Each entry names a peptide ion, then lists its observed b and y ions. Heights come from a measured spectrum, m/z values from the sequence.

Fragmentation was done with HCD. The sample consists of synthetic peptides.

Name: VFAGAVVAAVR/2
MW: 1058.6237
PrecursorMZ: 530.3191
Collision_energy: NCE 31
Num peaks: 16
175.119 6 y1
247.144 43 b2
274.187 2 y2
318.181 7 b3
345.224 3 y3
375.203 3 b4
416.262 12 y4
446.240 9 b5
480.785 2 y10++
515.330 29 y5
545.308 4 b6
614.398 24 y6
685.436 10 y7
742.457 48 y8
813.494 100 y9
960.562 9 y10

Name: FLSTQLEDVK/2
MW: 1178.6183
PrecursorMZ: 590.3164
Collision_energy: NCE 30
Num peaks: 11
147.113 4 y1
246.181 13 y2
261.160 27 b2
348.192 4 b3
361.208 5 y3
490.251 8 y4
603.335 12 y5
731.393 7 y6
832.441 17 y7
919.473 100 y8
1032.557 8 y9

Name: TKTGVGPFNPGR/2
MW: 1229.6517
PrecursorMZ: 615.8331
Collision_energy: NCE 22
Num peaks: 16
175.119 3 y1
230.150 65 b2
329.193 22 y3
331.198 13 b3
443.236 3 y4
487.287 46 b5
501.262 11 y10++
544.309 17 b6
565.309 10 y11++
687.357 33 y6
744.379 87 y7
788.430 4 b8
843.447 12 y8
900.469 26 y9
902.473 14 b9
1001.516 100 y10

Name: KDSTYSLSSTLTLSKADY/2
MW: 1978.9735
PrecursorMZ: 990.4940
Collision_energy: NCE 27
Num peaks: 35
182.081 3 y1
244.129 12 b2
297.108 2 y2
331.161 5 b3
368.145 3 y3
432.209 4 b4
496.240 26 y4
583.272 37 y5
595.272 13 b5
642.820 6 b12++
682.304 9 b6
696.356 14 y6
742.878 2 b14++
795.388 24 b7
797.404 21 y7
806.925 4 b15++
842.444 53 b16++
882.420 13 b8
899.957 100 b17++
910.488 8 y8
969.452 6 b9
1011.536 8 y9
1070.500 8 b10
1098.568 10 y10
1183.584 16 b11
1185.600 22 y11
1284.632 16 b12
1298.684 6 y12
1385.716 14 y13
1397.716 21 b13
1484.748 13 b14
1548.779 5 y14
1649.827 2 y15
1736.859 3 y16
1851.886 3 y17

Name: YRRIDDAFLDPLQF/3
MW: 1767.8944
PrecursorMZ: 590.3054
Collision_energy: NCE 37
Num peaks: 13
166.086 17 y1
294.145 3 y2
352.696 11 b5++
410.209 19 b6++
445.728 5 b7++
519.262 15 b8++
575.804 11 b9++
633.317 100 b10++
681.844 14 b11++
704.384 1 b5
738.386 3 b12++
819.411 1 b6
1265.627 1 b10

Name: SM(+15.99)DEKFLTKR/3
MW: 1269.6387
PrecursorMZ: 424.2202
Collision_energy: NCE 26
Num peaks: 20
175.119 10 y1
202.634 2 y3++
235.075 11 b2
259.176 2 y4++
303.214 6 y2
332.711 6 y5++
350.102 5 b3
377.657 2 b6++
396.758 11 y6++
404.262 34 y3
434.199 1 b7++
461.279 17 y7++
479.144 4 b4
517.346 16 y4
518.793 100 y8++
592.311 19 y9++
607.239 3 b5
664.414 13 y5
754.308 9 b6
792.509 2 y6

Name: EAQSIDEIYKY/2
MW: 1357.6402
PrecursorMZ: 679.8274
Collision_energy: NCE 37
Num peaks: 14
182.081 12 y1
201.087 10 b2
310.176 100 y2
329.146 11 b3
416.178 5 b4
473.239 44 y3
586.324 11 y4
589.290 2 b10++
644.289 1 b6
715.366 9 y5
830.393 21 y6
943.477 6 y7
1030.509 16 y8
1158.568 2 y9

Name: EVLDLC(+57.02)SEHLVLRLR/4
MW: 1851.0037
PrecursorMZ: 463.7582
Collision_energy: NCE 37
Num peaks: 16
175.119 32 y1
229.118 26 b2
288.203 10 y2
328.732 2 y5++
385.274 7 y6++
428.240 13 y10+++
453.803 33 y7++
518.325 13 y8++
557.388 5 y4
561.841 71 y9++
641.856 100 y10++
656.457 7 y5
698.398 25 y11++
755.912 35 y12++
769.541 6 y6
812.454 3 y13++

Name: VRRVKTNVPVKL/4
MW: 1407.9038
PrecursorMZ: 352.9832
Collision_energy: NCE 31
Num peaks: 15
132.102 3 y1
206.643 3 b3++
228.663 10 y4++
256.177 3 b2
260.197 48 y2
285.515 2 b7+++
320.224 3 b5++
359.265 8 y3
370.748 5 b6++
427.770 100 b7++
456.318 29 y4
477.304 10 b8++
511.346 2 b4
525.830 6 b9++
575.364 3 b10++

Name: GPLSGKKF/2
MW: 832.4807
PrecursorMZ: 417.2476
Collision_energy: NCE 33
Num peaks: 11
155.081 100 b2
166.086 27 y1
268.166 9 b3
294.181 41 y2
355.198 5 b4
388.737 18 y7++
422.276 7 y3
479.298 14 y4
540.314 3 b6
566.330 65 y5
679.414 45 y6

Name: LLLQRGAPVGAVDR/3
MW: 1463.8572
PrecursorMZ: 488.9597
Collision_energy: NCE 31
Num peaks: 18
175.119 9 y1
227.175 10 b2
290.146 2 y2
357.201 7 y7++
376.742 2 b7++
389.214 3 y3
425.269 2 b8++
460.251 3 y4
499.281 2 y10++
517.273 35 y5
563.310 13 y11++
616.341 9 y6
619.852 100 y12++
676.394 31 y13++
681.441 1 b6
713.394 11 y7
752.478 18 b7
841.453 2 y9

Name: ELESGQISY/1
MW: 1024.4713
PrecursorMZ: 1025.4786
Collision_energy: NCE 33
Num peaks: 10
182.081 12 y1
243.134 100 b2
269.113 36 y2
372.177 65 b3
382.197 11 y3
459.209 23 b4
510.256 2 y4
516.230 19 b5
644.289 43 b6
757.373 9 b7

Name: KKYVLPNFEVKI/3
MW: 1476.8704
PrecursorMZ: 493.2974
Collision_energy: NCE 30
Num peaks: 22
129.102 97 b2++
132.102 36 y1
257.197 15 b2
260.168 6 b4++
260.197 44 y2
316.710 14 b5++
318.192 10 y5++
359.265 34 y3
365.237 9 b6++
420.261 7 b3
422.258 10 b7++
423.740 100 y7++
480.282 5 y8++
488.308 25 y4
495.792 5 b8++
519.329 25 b4
560.313 10 b9++
632.413 92 b5
635.376 41 y5
749.419 34 y6
843.509 9 b7
846.472 67 y7

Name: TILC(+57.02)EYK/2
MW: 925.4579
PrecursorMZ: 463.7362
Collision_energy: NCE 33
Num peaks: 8
147.113 6 y1
215.139 23 b2
310.176 30 y2
356.670 2 y5++
439.219 11 y3
599.249 32 y4
712.333 100 y5
825.417 6 y6